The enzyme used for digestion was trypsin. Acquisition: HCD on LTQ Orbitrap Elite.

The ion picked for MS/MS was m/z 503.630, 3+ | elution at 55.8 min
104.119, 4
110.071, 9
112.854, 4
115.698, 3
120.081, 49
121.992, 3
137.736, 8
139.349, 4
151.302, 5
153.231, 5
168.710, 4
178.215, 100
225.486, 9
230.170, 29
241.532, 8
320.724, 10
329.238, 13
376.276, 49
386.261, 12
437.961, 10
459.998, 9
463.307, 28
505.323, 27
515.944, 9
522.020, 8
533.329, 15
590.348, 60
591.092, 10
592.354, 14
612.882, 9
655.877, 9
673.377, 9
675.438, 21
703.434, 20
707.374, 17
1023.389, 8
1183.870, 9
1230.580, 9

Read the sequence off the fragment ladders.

From precursor m/z 503.630 and charge 3+, the neutral mass comes to 1507.868 Da.

y series read C-terminus first; origin at water plus a proton (19.018):
y1 376.276: +357.258 = K(+229.16)
y2 505.323: +129.047 = E
y3 592.354: +87.031 = S
y4 707.374: +115.020 = D
End of the y ladder to MH+: 801.50 = unidentified residues

In the b series, reading runs from the N-terminus and begins at a proton (1.007):
b1 329.238: +328.231 = V with the terminal +229.16
b2 386.261: +57.023 = G
b3 533.329: +147.068 = F
b4 590.348: +57.019 = G
b5 703.434: +113.086 = L/I

Given the precursor mass, the b ion at 703.434 and the y ion at 707.374 break bonds that are 99.07 apart: V

Record: peptide (+229.16)-VGFGLVDSEK(+229.16), matched; mass 1507.865 Da, calculated. Telling L from I takes more than these masses.

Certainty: very strong, 99%
Fragment annotation:
- imm. F, 120.081
- tag ion, 230.170
- b1, 329.238
- y1, 376.276
- b2, 386.261
- y2, 505.323
- b3, 533.329
- b4, 590.348
- y3, 592.354
- a5, 675.438
- b5, 703.434
- y4, 707.374